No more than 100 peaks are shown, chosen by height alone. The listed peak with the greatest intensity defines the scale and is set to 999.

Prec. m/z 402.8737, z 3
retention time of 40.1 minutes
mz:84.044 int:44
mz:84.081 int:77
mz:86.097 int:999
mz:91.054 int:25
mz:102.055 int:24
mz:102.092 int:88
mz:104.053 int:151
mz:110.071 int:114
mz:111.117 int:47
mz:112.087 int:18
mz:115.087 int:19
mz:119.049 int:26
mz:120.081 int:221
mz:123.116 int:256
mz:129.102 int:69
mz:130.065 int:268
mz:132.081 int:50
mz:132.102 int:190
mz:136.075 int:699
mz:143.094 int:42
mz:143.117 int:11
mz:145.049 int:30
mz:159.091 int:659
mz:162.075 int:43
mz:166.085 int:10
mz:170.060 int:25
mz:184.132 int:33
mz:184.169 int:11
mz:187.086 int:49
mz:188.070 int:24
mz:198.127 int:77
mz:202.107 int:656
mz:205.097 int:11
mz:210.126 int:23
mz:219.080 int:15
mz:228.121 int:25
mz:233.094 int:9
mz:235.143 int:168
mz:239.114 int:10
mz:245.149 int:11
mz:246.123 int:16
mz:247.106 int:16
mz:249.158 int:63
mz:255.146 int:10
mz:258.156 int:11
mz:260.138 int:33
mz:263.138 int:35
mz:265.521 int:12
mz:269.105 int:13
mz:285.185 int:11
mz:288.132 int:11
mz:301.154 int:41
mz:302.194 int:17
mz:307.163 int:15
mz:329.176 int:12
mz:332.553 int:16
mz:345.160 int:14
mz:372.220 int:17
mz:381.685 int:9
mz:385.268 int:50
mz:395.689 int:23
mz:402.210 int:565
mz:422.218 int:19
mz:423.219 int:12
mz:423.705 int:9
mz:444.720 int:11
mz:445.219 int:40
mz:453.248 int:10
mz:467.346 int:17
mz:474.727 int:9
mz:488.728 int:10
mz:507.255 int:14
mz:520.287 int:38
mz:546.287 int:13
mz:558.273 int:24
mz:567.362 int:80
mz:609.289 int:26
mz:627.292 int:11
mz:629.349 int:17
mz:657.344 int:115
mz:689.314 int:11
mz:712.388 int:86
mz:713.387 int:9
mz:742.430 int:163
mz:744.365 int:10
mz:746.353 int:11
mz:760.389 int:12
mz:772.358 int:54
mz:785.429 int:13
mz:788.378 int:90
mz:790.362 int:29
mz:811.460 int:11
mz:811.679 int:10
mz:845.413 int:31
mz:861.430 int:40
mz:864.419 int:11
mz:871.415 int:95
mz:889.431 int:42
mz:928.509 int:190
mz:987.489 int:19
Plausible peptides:
1. VYTRHMTWI: high
Monoisotopic mass: 1205.6015 Da | Share of listed intensity explained: 47% | Bonds covered: 7 of 8 | Observed mass: 1205.599 Da | Order taken from the database: V1-Y2
Fragment ions: 86.097 -> immonium L/I, 104.053 -> immonium M, 110.071 -> immonium H, 112.087 -> immonium R-NH3, 132.102 -> y1, 136.075 -> immonium Y, 159.091 -> immonium W, 233.094 -> MT internal, 235.143 -> a2, 258.156 -> TR internal, 260.138 -> TW-CO internal, 263.138 -> b2, 269.105 -> HM internal, 288.132 -> TW internal, 329.176 -> b5 2+, 422.218 -> y6 2+, 445.219 -> b7 2+, 520.287 -> b4, 558.273 -> YTRH internal, 629.349 -> a5, 657.344 -> b5, 760.389 -> a6, 788.378 -> b6, 871.415 -> b7-H2O, 889.431 -> b7

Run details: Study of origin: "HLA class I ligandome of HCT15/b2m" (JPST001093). Species: Homo sapiens. The peptides were not produced by a protease digestion step. Instrument = Q Exactive.